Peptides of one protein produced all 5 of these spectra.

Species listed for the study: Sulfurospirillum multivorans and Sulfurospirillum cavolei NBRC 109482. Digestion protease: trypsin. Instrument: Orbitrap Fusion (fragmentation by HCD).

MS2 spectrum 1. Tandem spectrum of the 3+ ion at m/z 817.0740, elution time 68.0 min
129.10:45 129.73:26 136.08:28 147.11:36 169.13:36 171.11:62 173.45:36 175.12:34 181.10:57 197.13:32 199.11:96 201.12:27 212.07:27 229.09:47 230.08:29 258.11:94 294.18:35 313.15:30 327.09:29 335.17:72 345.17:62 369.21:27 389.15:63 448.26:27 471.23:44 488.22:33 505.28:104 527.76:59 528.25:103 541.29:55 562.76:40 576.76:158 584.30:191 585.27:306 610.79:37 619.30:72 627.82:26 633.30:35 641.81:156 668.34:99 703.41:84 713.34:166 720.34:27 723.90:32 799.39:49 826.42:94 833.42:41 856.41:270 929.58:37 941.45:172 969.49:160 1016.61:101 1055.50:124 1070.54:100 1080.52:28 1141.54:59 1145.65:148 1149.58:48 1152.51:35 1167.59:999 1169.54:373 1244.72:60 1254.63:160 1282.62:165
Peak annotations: 147.11 -> y1; 335.17 -> y3; 448.26 -> y4; 505.28 -> y5; 668.34 -> y6; 799.39 -> y7; 856.41 -> y8; 969.49 -> y9; 1070.54 -> y10; 1167.59 -> y11; 584.30 -> y11++; 345.17 -> b3; 541.29 -> b5; 713.34 -> b7; 826.42 -> b8; 941.45 -> b9; 471.23 -> b9++; 1055.50 -> b10; 528.25 -> b10++; 1169.54 -> b11; 585.27 -> b11++; 1282.62 -> b12; 641.81 -> b12++; 129.10 -> y1-H2O; 1149.58 -> y11-H2O; 1152.51 -> b11-NH3; 576.76 -> b11-NH3++; 633.30 -> b12-NH3++; 1141.54 -> a11; 1254.63 -> a12; 169.13 -> internal PV-CO; 171.11 -> internal IG; 181.10 -> internal PT-H2O; 197.13 -> internal PV; 199.11 -> internal PT; 229.09 -> internal NN; 230.08 -> internal DN; 369.21 -> internal PTIG; 136.08 -> immonium Y
Sequence: MGRPVGDLDNNIPTIGMYGIGMK (very high)
Another precursor seems to contribute: ADAMVESLISEAIKR (2+), giving 175.12 -> y1; 258.11 -> b3; 389.15 -> b4; 488.22 -> b5; 703.41 -> y6; 929.58 -> y8; 1016.61 -> y9; 1145.65 -> y10; 1244.72 -> y11

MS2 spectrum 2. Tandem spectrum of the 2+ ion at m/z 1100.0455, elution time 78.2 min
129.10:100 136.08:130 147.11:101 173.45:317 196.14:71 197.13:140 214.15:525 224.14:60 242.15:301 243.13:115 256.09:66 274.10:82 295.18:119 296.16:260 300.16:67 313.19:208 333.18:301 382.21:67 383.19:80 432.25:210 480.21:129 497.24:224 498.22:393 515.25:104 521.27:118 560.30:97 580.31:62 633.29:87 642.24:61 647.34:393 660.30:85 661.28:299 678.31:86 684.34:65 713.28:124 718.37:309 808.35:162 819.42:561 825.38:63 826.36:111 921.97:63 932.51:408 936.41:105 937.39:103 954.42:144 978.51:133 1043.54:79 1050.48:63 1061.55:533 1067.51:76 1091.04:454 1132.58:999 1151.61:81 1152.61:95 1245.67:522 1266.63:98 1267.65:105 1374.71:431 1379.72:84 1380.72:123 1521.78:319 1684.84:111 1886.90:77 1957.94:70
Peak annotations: 147.11 -> y1; 333.18 -> y3; 432.25 -> y4; 560.30 -> y5; 647.34 -> y6; 718.37 -> y7; 819.42 -> y8; 932.51 -> y9; 1061.55 -> y10; 1132.58 -> y11; 1245.67 -> y12; 1374.71 -> y13; 1521.78 -> y14; 1684.84 -> y15; 1886.90 -> y17; 1957.94 -> y18; 242.15 -> b2; 313.19 -> b3; 515.25 -> b5; 678.31 -> b6; 825.38 -> b7; 954.42 -> b8; 1067.51 -> b9; 129.10 -> y1-H2O; 1043.54 -> y10-H2O; 224.14 -> b2-H2O; 295.18 -> b3-H2O; 296.16 -> b3-NH3; 382.21 -> b4-H2O; 383.19 -> b4-NH3; 497.24 -> b5-H2O; 498.22 -> b5-NH3; 660.30 -> b6-H2O; 661.28 -> b6-NH3; 808.35 -> b7-NH3; 936.41 -> b8-H2O; 937.39 -> b8-NH3; 1050.48 -> b9-NH3; 214.15 -> a2; 1091.04 -> precursor-H2O++; 256.09 -> internal ASD-H2O; 274.10 -> internal ASD; 136.08 -> immonium Y
Sequence: QIASDYFEIAELTASQVGEK (very high)
Another precursor seems to contribute: LELGEYLLDTNIKDLYER (2+), giving 243.13 -> b2; 580.31 -> y4; 1151.61 -> y9; 1266.63 -> y10; 1379.72 -> y11

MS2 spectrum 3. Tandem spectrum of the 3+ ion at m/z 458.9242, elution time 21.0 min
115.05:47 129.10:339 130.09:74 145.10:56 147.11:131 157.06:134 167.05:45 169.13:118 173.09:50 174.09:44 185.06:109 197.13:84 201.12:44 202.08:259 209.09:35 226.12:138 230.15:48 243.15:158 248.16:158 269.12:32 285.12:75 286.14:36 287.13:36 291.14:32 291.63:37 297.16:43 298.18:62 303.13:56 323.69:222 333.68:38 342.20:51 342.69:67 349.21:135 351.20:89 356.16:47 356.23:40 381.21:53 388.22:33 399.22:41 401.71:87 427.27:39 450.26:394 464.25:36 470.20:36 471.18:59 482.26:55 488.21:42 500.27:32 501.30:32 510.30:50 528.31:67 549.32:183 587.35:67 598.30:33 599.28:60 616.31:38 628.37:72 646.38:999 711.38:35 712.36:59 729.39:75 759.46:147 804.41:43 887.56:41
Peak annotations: 147.11 -> y1; 248.16 -> y2; 349.21 -> y3; 450.26 -> y4; 549.32 -> y5; 646.38 -> y6; 323.69 -> y6++; 759.46 -> y7; 887.56 -> y8; 501.30 -> y9++; 587.35 -> y11++; 202.08 -> b2; 303.13 -> b3; 488.21 -> b5; 616.31 -> b6; 729.39 -> b7; 129.10 -> y1-H2O; 130.09 -> y1-NH3; 230.15 -> y2-H2O; 628.37 -> y6-H2O; 528.31 -> y10-NH3++; 185.06 -> b2-NH3; 285.12 -> b3-H2O; 356.16 -> b4-H2O; 470.20 -> b5-H2O; 471.18 -> b5-NH3; 598.30 -> b6-H2O; 599.28 -> b6-NH3; 711.38 -> b7-H2O; 712.36 -> b7-NH3; 174.09 -> a2; 145.10 -> internal TA-CO; 169.13 -> internal PV-CO; 173.09 -> internal TA; 197.13 -> internal PV; 201.12 -> internal VT; 243.15 -> internal NK; 269.12 -> internal NTA-H2O; 287.13 -> internal NTA; 298.18 -> internal PVT; 356.23 -> internal NKL; 399.22 -> internal PVTT; 427.27 -> internal ANKL; 500.27 -> internal PVTTT
Sequence: SNTANKLPVTTTK (very high)

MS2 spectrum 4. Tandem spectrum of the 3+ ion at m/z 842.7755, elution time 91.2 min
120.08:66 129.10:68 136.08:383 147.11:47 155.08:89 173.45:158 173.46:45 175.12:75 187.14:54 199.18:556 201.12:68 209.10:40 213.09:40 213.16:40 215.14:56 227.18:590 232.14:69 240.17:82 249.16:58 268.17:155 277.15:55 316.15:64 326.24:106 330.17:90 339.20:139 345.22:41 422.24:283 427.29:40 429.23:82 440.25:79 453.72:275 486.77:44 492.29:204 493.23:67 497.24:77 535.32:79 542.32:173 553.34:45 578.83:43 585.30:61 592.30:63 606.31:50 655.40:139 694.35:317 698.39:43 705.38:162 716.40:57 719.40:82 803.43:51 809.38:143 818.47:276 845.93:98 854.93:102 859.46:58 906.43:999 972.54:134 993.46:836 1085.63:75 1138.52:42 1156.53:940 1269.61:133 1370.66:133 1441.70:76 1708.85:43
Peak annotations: 175.12 -> y1; 232.14 -> y2; 345.22 -> y3; 492.29 -> y4; 694.35 -> y6; 809.38 -> y7; 906.43 -> y8; 453.72 -> y8++; 993.46 -> y9; 497.24 -> y9++; 1156.53 -> y10; 1269.61 -> y11; 1370.66 -> y12; 1441.70 -> y13; 1708.85 -> y16; 854.93 -> y16++; 227.18 -> b2; 326.24 -> b3; 427.29 -> b4; 542.32 -> b5; 655.40 -> b6; 818.47 -> b7; 972.54 -> b9; 1085.63 -> b10; 1138.52 -> y10-H2O; 845.93 -> y16-H2O++; 199.18 -> a2; 155.08 -> internal PG; 187.14 -> internal TL-CO; 201.12 -> internal VT; 213.09 -> internal PD; 213.16 -> internal IV; 215.14 -> internal TL; 249.16 -> internal LY-CO; 268.17 -> internal PGI; 277.15 -> internal LY; 316.15 -> internal VTD; 330.17 -> internal TDL; 339.20 -> internal PGIA; 429.23 -> internal IVTD; 440.25 -> internal PGIAT; 493.23 -> internal TDLY; 553.34 -> internal PGIATL; 120.08 -> immonium F; 136.08 -> immonium Y
Sequence: IIVTDLYPGIATLYSPDSDFLGR (very high)

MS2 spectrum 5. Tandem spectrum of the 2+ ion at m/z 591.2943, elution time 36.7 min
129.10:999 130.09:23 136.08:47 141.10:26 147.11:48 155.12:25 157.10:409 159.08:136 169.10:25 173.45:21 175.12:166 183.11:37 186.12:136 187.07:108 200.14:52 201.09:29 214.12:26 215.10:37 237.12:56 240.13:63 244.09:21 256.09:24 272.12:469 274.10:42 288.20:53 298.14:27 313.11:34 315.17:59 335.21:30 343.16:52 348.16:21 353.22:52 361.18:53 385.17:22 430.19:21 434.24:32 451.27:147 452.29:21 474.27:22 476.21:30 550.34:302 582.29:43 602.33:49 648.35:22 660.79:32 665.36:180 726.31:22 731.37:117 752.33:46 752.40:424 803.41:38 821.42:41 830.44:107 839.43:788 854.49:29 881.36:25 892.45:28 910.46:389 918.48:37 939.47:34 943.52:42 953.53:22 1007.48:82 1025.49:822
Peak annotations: 175.12 -> y1; 288.20 -> y2; 451.27 -> y3; 550.34 -> y4; 665.36 -> y5; 752.40 -> y6; 839.43 -> y7; 910.46 -> y8; 1025.49 -> y9; 157.10 -> b2; 272.12 -> b3; 343.16 -> b4; 430.19 -> b5; 434.24 -> y3-NH3; 821.42 -> y7-H2O; 892.45 -> y8-H2O; 129.10 -> a2; 315.17 -> a4; 582.29 -> precursor-H2O++; 159.08 -> internal AS; 187.07 -> internal DA; 215.10 -> internal VD; 256.09 -> internal DAS-H2O; 274.10 -> internal DAS; 136.08 -> immonium Y
Sequence: GVDASSDVYLR (very high)

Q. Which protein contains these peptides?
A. ATP-binding protein (SMUL_0422, A0AA86DX80, Sulfurospirillum multivorans).

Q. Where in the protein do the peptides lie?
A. MGRPVGDLDNNIPTIGMYGIGMK (85-107), IIVTDLYPGIATLYSPDSDFLGR (164-186), SNTANKLPVTTTK (322-334), GVDASSDVYLR (336-346), QIASDYFEIAELTASQVGEK (438-457).

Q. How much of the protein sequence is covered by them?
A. Together they cover 90 out of 468 residues (19%).